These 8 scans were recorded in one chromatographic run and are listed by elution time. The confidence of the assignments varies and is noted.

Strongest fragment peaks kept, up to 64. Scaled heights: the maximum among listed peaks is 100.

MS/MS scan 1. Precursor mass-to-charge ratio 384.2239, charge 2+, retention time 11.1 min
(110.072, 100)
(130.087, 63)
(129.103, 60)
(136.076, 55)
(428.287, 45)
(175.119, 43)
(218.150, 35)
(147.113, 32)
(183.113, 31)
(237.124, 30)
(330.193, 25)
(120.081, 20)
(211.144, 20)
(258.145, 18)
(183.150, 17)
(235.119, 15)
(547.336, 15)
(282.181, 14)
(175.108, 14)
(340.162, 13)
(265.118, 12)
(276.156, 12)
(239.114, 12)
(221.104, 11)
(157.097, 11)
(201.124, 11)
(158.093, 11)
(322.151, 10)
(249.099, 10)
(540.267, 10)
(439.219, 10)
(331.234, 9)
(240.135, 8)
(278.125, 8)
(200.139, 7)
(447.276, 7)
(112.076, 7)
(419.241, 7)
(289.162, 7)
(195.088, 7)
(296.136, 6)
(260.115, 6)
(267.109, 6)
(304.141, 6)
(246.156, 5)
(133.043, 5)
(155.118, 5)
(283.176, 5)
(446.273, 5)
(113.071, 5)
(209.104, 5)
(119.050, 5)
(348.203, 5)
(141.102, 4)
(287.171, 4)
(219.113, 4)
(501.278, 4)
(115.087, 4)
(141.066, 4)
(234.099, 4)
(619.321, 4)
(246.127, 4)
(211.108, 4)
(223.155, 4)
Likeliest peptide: TTHPLAK (confidence 0.99)
Formula: C34H58N10O10
Theoretical neutral mass: 766.4337 Da
From protein: Parkinson disease protein 7 homolog (Park7, Q99LX0)
Order not fixed by the main ion series: none
Ions assigned: y1 = 147.113, y2 = 218.150, y3 = 331.234, y4 = 428.287, y5(2+) = 283.176, b3 = 340.162, b4(2+) = 219.113, y1-H2O = 129.103, y1-NH3 = 130.087, y2-H2O = 200.139, y2-NH3 = 201.124, b3-H2O = 322.151, a2 = 175.108, internal-PLA = 282.181, internal-HPL = 348.203, internal-HPLA = 419.241, H immonium = 110.072

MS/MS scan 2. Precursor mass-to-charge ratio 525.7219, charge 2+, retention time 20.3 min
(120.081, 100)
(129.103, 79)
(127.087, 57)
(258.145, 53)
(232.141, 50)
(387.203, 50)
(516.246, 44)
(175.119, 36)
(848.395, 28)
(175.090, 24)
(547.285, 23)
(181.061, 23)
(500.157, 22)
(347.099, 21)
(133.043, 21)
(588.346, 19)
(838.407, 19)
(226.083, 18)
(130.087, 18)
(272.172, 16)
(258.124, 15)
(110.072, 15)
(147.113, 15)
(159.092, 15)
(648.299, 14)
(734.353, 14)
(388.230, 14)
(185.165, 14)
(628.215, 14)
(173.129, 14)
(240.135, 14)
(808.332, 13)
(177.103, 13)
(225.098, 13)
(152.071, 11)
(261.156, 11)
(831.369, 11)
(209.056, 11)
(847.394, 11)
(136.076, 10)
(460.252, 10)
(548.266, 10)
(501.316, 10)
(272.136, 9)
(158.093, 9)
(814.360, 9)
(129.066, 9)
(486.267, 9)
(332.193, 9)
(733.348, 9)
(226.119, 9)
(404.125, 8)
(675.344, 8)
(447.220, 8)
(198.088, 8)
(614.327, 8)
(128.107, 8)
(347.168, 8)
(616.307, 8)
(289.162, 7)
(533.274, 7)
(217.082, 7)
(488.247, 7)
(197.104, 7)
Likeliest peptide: QNC[Carbamidomethyl]DQFE[Dehydrated]K (confidence 0.90)
Formula: C43H63N13O16S
Theoretical neutral mass: 1049.4236 Da
From protein: Albumin (ALB, P02769)
Order not fixed by the main ion series: Q1-N2, Q5-F6
Ions assigned: y1 = 147.113, y2 = 258.145, y4 = 533.274, y5 = 648.299, y6 = 808.332, y1-H2O = 129.103, y1-NH3 = 130.087, y2-H2O = 240.135, y3-H2O = 387.203, y4-NH3 = 516.246, b2-H2O = 225.098, b2-NH3 = 226.083, b4-H2O = 500.157, b5-H2O = 628.215, internal-C[Carbamidomethyl]DQ = 404.125, F immonium = 120.081, C(cam) immonium = 133.043

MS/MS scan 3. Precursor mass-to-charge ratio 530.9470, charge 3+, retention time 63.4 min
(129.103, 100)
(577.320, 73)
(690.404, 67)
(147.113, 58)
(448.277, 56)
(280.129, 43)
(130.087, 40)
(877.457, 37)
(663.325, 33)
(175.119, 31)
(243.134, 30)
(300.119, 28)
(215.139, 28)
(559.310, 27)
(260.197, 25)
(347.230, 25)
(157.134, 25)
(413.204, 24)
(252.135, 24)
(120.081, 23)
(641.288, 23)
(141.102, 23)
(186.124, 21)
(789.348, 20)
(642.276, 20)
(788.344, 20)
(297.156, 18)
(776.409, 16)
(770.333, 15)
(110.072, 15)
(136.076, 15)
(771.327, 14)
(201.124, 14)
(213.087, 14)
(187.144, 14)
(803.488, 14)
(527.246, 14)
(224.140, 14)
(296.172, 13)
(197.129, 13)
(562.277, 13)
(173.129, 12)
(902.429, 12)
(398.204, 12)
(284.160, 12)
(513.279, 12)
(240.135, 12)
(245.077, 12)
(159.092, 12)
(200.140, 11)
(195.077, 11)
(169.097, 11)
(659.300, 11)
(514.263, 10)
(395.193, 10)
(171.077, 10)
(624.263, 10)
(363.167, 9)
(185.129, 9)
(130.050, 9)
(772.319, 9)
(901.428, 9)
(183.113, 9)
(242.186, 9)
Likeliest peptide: QK[Carbamidomethyl]TEDELLETSLK (confidence 0.60); or [Carbamidomethyl]-QKTEDELLETSLK (confidence 0.10)
Positional isomers that this scan does not fully resolve.
Ions assigned for the first candidate: y1 = 147.113, y2 = 260.197, y3 = 347.230, y4 = 448.277, y5 = 577.320, y6 = 690.404, y7 = 803.488, b5 = 659.300, b6 = 788.344, b7 = 901.428, y1-H2O = 129.103, y1-NH3 = 130.087, y2-H2O = 242.186, y5-H2O = 559.310, b2-H2O = 296.172, b2-NH3 = 297.156, b3-NH3 = 398.204, b4-NH3 = 527.246, b5-H2O = 641.288, b5-NH3 = 642.276, b6-H2O = 770.333, internal-SL-CO = 173.129, internal-SL-H2O = 183.113, internal-SL = 201.124, internal-EL-CO = 215.139, internal-EL = 243.134, internal-ED = 245.077, b6 iso1 = 789.348

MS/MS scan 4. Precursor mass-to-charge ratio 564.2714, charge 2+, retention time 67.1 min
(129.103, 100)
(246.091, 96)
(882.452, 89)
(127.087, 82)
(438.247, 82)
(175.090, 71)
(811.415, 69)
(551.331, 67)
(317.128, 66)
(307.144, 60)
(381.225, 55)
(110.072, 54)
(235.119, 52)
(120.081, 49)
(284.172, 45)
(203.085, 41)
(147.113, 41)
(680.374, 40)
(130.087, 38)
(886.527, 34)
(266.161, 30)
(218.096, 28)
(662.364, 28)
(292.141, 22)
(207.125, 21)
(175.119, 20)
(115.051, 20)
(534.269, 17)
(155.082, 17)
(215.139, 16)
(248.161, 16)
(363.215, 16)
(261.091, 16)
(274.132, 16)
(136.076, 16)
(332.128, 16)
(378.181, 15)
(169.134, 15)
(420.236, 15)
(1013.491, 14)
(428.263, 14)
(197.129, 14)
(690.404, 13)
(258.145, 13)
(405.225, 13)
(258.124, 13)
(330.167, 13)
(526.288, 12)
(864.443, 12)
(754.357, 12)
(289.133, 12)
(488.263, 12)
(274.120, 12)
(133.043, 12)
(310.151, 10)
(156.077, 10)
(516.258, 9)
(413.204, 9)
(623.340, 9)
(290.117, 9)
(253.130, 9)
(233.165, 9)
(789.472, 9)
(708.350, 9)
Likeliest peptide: [Carbamyl]-AMAMELGPHK (confidence 0.90)
Formula: C47H78N14O14S2
Theoretical neutral mass: 1126.5263 Da
From protein: Carbonyl reductase [NADPH] 2 (Cbr2, P08074)
Order not fixed by the main ion series: none
Ions assigned: y1 = 147.113, y2 = 284.172, y3 = 381.225, y4 = 438.247, y5 = 551.331, y6 = 680.374, y7 = 811.415, y8 = 882.452, y9 = 1013.491, b1 = 115.051, b2 = 246.091, b3 = 317.128, y1-H2O = 129.103, y1-NH3 = 130.087, y2-H2O = 266.161, y3-H2O = 363.215, y4-H2O = 420.236, y6-H2O = 662.364, y8-H2O = 864.443, a2 = 218.096, a3 = 289.133, internal-GP-CO = 127.087, internal-GP = 155.082, internal-MA-CO = 175.090, internal-MA = 203.085, internal-PH-CO = 207.125, internal-PH = 235.119, internal-ME = 261.091, internal-GPH = 292.141, internal-AME = 332.128, internal-LGPH = 405.225, H immonium = 110.072

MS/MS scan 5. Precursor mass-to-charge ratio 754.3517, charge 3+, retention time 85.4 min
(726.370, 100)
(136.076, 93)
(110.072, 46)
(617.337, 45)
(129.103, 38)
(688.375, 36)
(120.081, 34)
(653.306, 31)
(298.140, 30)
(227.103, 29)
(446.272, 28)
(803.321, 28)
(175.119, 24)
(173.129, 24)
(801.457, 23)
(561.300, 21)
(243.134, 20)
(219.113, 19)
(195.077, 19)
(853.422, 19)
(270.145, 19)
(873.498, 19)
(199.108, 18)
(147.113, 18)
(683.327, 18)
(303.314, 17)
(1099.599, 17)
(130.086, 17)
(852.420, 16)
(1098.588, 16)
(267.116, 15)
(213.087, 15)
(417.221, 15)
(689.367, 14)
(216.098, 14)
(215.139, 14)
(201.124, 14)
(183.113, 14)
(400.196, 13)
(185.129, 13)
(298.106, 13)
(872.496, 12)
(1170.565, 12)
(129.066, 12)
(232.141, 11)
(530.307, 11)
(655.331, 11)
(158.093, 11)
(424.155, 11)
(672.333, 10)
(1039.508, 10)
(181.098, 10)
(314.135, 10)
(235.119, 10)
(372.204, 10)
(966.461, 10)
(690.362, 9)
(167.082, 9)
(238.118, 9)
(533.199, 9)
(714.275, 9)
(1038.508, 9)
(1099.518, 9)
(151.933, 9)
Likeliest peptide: YMESNASQYSPEALASIQNR at M+2 (confidence 0.65); or YMESN[Deamidated]ASQYSPEALASIQNR at M+1 (confidence 0.15); or YMESNASQ[Deamidated]YSPEALASIQNR at M+1 (confidence 0.05)
A deamidated peptide is hard to tell from a heavier isotope of the unmodified one.
From protein: EF-hand domain-containing protein 1 (Efhc1, Q9D9T8)
Ions assigned for the first candidate: y1 = 175.119, y3 = 417.221, y4 = 530.307, y5 = 617.337, y6 = 688.375, y7 = 801.457, y8 = 872.496, y10 = 1098.588, b3 = 424.155, y1-NH3 = 158.093, y3-NH3 = 400.196, a2 = 267.116, internal-PEA = 298.140, internal-SPE = 314.135, Y immonium = 136.076, y8 iso1 = 873.498, y10 iso1 = 1099.599

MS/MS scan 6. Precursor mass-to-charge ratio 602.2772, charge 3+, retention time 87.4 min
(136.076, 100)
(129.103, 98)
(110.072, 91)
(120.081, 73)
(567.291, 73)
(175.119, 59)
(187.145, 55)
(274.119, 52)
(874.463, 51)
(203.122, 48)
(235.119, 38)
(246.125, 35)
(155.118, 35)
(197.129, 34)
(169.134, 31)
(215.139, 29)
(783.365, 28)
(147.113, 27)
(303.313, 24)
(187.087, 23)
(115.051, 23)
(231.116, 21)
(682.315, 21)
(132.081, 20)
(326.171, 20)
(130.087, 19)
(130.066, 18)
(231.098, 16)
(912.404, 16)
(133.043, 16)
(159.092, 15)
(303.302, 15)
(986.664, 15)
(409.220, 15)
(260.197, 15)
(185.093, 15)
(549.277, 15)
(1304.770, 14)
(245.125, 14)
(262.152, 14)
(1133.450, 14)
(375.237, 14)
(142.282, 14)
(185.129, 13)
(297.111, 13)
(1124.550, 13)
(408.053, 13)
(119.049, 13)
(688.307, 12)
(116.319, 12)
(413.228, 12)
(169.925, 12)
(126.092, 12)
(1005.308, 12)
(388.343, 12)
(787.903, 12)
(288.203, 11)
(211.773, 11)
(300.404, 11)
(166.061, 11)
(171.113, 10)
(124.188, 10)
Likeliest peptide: SWASPVYTETDGTFSR at M+1 (confidence 0.90)
Formula: C80H114N20O28
Theoretical neutral mass: 1802.8111 Da
From protein: LIM domain only 7 (Lmo7, A0AAQ4VMV9)
Order not fixed by the main ion series: S1-W2, A3-T8, G12-T13
Ions assigned: y1 = 175.119, y2 = 262.152, y3 = 409.220, y5 = 567.291, y6 = 682.315, y7 = 783.365, y8 = 912.404, b2 = 274.119, y2-NH3 = 245.125, y5-H2O = 549.277, a2 = 246.125, F immonium = 120.081, Y immonium = 136.076, W immonium = 159.092

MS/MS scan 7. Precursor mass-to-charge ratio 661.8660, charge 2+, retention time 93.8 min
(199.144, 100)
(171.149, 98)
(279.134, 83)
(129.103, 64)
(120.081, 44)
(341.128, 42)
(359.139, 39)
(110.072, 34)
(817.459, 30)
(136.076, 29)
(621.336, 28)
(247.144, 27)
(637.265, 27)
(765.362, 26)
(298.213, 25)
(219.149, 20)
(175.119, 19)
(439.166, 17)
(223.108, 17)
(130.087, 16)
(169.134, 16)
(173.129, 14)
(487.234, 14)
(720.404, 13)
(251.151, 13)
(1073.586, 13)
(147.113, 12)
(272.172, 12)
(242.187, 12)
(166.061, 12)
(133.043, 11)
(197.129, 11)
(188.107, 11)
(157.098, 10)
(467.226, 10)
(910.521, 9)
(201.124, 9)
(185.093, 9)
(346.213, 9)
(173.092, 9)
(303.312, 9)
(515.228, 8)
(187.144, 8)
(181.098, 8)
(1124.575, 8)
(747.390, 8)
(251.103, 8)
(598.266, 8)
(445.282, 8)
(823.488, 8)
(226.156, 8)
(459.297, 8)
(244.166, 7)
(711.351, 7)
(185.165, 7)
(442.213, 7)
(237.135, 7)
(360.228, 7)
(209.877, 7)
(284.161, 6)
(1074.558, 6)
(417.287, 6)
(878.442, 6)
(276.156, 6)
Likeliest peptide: VVVFIKPTC[Carbamidomethyl]PY (confidence 0.99)
Formula: C64H99N13O15S
Theoretical neutral mass: 1321.7104 Da
Order not fixed by the main ion series: P7-T8, P10-Y11
Ions assigned: y2 = 279.134, y3 = 439.166, y5 = 637.265, y6 = 765.362, y7 = 878.442, y9 = 1124.575, b2 = 199.144, b3 = 298.213, b4 = 445.282, a2 = 171.149, a4 = 417.287, internal-PTC[Carbamidomethyl]-H2O = 341.128, internal-VVF = 346.213, internal-PTC[Carbamidomethyl] = 359.139, internal-VFI = 360.228, internal-VVFI = 459.297, internal-KPTC[Carbamidomethyl] = 487.234, F immonium = 120.081, C(cam) immonium = 133.043, Y immonium = 136.076

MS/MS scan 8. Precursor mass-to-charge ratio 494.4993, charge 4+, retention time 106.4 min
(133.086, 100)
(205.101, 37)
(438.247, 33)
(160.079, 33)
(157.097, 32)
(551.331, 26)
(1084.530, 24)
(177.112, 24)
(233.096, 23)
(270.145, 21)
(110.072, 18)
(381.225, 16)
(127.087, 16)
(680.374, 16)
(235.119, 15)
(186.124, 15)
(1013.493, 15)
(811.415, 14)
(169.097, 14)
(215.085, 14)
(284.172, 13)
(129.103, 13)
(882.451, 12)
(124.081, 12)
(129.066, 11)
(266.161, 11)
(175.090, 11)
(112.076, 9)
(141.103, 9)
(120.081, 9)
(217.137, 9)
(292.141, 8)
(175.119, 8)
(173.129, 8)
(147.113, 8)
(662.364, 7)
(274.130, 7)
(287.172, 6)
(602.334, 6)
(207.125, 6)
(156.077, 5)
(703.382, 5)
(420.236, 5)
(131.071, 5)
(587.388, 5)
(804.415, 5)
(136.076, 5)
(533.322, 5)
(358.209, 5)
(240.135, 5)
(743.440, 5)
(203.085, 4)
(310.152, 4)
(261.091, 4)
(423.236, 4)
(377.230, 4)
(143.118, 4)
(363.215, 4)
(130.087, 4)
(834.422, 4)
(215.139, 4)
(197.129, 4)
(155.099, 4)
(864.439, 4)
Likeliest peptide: GAMTMLTK[Carbamidomethyl]AMAMELGPHK (confidence 0.50); or [Carbamidomethyl]-GAMTMLTKAMAMELGPHK (confidence 0.15)
Positional isomers that this scan does not fully resolve.
Ions assigned for the first candidate: y1 = 147.113, y2 = 284.172, y3 = 381.225, y4 = 438.247, y5 = 551.331, y6 = 680.374, y7 = 811.415, y8 = 882.451, y9 = 1013.493, y10 = 1084.530, b2 = 129.066, y1-H2O = 129.103, y1-NH3 = 130.087, y2-H2O = 266.161, y3-H2O = 363.215, y4-H2O = 420.236, y6-H2O = 662.364, y8-H2O = 864.439, internal-GPH = 292.141, internal-TK[Carbamidomethyl]A = 358.209, H immonium = 110.072

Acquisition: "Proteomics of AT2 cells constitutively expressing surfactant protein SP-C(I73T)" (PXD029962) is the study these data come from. The biological source of the sample is Mus musculus. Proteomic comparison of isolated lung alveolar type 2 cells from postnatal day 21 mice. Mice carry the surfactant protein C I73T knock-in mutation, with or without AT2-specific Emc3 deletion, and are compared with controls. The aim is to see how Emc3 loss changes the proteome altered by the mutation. Digestion enzyme: trypsin. Fragmentation was carried out by HCD, with Q Exactive HF as the instrument.